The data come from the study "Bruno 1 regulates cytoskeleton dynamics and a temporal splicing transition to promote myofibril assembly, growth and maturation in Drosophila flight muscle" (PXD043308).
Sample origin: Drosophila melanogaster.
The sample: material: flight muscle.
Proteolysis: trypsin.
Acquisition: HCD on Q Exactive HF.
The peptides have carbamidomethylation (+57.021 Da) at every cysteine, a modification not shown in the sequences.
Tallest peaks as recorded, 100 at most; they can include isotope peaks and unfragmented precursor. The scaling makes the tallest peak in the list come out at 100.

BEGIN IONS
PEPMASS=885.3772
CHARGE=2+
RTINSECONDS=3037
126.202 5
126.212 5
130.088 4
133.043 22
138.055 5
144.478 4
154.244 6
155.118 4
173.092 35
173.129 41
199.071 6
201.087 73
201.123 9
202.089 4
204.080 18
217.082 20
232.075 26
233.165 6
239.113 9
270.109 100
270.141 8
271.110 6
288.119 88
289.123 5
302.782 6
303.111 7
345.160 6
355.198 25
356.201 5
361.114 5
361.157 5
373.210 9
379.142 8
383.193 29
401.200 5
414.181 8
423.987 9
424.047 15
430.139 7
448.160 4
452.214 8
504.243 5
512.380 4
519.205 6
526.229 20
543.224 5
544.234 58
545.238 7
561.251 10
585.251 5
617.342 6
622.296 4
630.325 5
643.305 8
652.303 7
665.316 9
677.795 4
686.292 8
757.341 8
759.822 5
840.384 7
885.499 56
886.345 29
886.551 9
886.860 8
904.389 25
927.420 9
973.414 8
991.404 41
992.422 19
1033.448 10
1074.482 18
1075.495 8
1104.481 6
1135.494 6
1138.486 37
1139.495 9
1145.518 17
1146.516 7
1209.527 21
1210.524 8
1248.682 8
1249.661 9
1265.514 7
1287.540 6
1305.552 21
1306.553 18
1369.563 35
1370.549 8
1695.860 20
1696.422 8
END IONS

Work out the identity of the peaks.
544.23 y5; 643.31 y6 +V; 757.34 y7 +N; 904.39 y8 +M[Oxidation]; 991.40 y9 +S; 1138.49 y10 +F; 1209.53 y11 +A; 1369.56 y12 +C; 201.09 b2 +AE; 288.12 b3 +S; 401.20 b4 +I; 217.08 y2-H2O; 526.23 y5-H2O; 840.38 y8-CH4SO; 927.42 y9-CH4SO; 973.41 y9-H2O; 1074.48 y10-CH4SO; 1145.52 y11-CH4SO; 1305.55 y12-CH4SO; 270.11 b3-H2O; 383.19 b4-H2O; 543.22 b5-H2O; 759.82 b14-NH3(2+); 173.09 a2; 373.21 a4; 173.13 int(SI-CO); 201.12 int(SI); 204.08 int(CA-CO); 232.08 int(CA); 239.11 int(HT); 345.16 int(ICA); 361.16 int(SIC); 379.14 int(CAF); 133.04 imm(C(cam)); 202.09 b2+i; 271.11 b3-H2O+i; 289.12 b3+i; 545.24 y5+i; 1075.50 y10-CH4SO+i; 1139.50 y10+i; 1146.52 y11-CH4SO+i; 1210.52 y11+i; 1306.55 y12-CH4SO+i

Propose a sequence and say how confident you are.
AESICAFSM[Oxidation]NVHTAES (prob. 99%)

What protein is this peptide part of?
Bent, isoform F (bt, D1YSG0), residues 8918 to 8933.

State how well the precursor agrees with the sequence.
From the calculated m/z, 885.3771, an error of +0.1 ppm follows.

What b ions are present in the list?
b2, b3 and b4.